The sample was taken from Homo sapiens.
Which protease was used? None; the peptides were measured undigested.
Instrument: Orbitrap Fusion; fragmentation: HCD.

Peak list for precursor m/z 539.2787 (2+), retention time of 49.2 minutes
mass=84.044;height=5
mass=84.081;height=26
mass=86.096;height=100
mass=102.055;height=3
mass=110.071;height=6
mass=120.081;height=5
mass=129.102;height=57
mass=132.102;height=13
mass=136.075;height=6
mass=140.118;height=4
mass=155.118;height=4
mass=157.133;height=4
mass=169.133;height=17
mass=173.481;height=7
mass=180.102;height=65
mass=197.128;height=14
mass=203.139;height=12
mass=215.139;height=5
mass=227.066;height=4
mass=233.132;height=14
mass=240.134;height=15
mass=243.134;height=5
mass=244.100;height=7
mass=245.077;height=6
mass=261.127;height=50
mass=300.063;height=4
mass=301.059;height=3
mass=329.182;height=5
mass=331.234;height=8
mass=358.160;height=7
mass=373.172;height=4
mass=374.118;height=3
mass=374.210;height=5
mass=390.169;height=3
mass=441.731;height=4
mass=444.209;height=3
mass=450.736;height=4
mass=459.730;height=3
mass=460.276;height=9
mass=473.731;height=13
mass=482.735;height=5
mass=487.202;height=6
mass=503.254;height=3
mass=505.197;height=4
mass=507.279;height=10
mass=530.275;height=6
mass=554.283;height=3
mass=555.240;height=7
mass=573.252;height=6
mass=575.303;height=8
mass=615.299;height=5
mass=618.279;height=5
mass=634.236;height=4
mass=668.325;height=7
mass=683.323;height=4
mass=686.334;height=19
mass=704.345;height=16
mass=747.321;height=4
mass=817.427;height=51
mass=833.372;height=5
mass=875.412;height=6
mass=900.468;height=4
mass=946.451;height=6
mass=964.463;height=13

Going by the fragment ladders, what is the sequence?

The precursor at m/z 539.2787, charge 2+, has a neutral mass of 1076.543 Da.

Reading the y ions from the C-terminus, with water plus a proton (19.018) as the start:
y1 132.102: +113.084 = L/I
y2 203.139: +71.037 = A
y3 331.234: +128.095 = K
y4 460.276: +129.042 = E
y5 575.303: +115.027 = D
y6 704.345: +129.042 = E
y7 817.427: +113.082 = L/I
y8 964.463: +147.036 = M(+15.99)
Last y ion to MH+: 113.09 = L/I

b-ion ladder, read starting at the N-terminus, from a single proton (1.007):
b2 261.127: +260.120 = a gap consistent with L/I + M(+15.99), or P + Y
b3 374.210: +113.083 = L/I
b4 503.254: +129.044 = E
b5 618.279: +115.025 = D
b6 747.321: +129.042 = E
b7 875.412: +128.091 = K
b8 946.451: +71.039 = A
Whole peptide (MH+, less water) minus the last b ion: 113.09 = L/I

Match: IM[Oxidation]IEDEKAL, calculated mass 1076.542 Da. Caveat: nothing in these steps tells L from I.

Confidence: 0.99
Ions assigned: 84.04 [Imm-E-H2O], 84.08 [Imm-K-NH3], 86.10 [Imm-L/I], 102.06 [Imm-E], 132.10 [y1+], 197.13 [b2-CH4SO+], 203.14 [y2+], 215.14 [internal IE-CO], 227.07 [internal ED-H2O], 233.13 [a2+], 243.13 [internal IE], 245.08 [internal ED], 261.13 [b2+], 329.18 [internal EKA], 331.23 [y3+], 358.16 [internal IED], 373.17 [internal DEK], 374.12 [internal EDE], 374.21 [b3+], 390.17 [internal M[Oxidation]IE], 444.21 [internal DEKA], 450.74 [y8-CH4SO++], 460.28 [y4+], 473.73 [b8++], 482.74 [y8++], 487.20 [internal IEDE], 503.25 [b4+], 505.20 [internal M[Oxidation]IED], 507.28 [precursor-CH4SO++], 530.28 [precursor-H2O++], 554.28 [b5-CH4SO+], 575.30 [y5+], 618.28 [b5+], 683.32 [b6-CH4SO+], 686.33 [y6-H2O+], 704.35 [y6+], 747.32 [b6+], 817.43 [y7+], 875.41 [b7+], 900.47 [y8-CH4SO+], 946.45 [b8+], 964.46 [y8+]